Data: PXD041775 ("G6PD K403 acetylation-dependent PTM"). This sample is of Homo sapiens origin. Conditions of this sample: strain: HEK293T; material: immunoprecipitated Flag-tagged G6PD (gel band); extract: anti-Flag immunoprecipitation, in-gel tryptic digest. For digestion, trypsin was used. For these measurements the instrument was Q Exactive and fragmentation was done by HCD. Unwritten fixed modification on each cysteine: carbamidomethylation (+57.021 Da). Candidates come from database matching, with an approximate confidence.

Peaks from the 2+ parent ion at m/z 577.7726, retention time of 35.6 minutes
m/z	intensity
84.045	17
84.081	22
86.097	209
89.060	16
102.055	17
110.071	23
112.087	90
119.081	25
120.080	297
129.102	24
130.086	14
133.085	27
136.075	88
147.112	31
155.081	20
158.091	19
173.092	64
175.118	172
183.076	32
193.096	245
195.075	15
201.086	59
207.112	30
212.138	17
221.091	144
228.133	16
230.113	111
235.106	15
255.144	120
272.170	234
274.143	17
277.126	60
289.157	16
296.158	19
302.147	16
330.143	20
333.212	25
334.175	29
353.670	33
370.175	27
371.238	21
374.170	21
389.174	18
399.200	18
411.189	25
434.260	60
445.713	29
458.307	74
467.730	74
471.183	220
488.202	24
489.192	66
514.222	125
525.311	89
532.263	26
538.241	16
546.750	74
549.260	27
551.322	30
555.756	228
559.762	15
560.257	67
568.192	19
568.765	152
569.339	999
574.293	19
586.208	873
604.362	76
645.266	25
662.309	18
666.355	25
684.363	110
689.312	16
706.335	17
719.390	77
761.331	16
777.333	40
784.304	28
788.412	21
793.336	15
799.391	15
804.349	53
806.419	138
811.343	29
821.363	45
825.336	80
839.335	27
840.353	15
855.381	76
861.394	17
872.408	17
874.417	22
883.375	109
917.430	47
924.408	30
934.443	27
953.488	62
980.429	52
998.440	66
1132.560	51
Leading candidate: GYLDDPTVPR with a sodium ion in place of a proton (+21.982 Da); the site is not settled
Match probability: 0.90
Protein: Glucose-6-phosphate 1-dehydrogenase (G6PD, P11413)
Residues: 321-330
Measured neutral mass: 1153.531 Da
Peak annotations:
86.097 Imm-L/I
112.087 Imm-R-NH3
136.075 Imm-Y
158.091 y1-NH3
175.118 y1
193.096 a2
221.091 b2
255.144 y2-NH3
272.170 y2
334.175 b3
371.238 y3
411.189 y7++
467.730 y8++
471.183 b4
549.260 y9++
551.322 y5-H2O
568.192 b5-H2O
568.765 p-H2O++
569.339 y5
586.208 b5
666.355 y6-H2O
684.363 y6
784.304 b7
804.349 y7-NH3
821.363 y7
855.381 a8
883.375 b8
917.430 y8-NH3
980.429 b9